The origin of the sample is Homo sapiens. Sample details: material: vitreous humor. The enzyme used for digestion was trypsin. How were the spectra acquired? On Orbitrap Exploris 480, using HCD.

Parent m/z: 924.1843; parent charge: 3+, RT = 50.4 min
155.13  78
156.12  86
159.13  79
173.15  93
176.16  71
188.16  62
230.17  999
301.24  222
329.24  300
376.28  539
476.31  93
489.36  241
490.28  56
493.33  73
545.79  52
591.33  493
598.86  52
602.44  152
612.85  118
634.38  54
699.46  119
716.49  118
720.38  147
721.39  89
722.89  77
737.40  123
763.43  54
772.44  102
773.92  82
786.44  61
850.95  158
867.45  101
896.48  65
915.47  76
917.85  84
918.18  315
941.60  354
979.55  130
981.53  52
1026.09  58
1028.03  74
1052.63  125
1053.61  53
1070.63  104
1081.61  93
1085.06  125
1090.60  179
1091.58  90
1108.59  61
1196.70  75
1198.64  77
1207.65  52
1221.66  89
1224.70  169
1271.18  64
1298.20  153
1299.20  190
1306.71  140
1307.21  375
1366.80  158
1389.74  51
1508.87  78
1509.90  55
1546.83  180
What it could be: no peptide assigned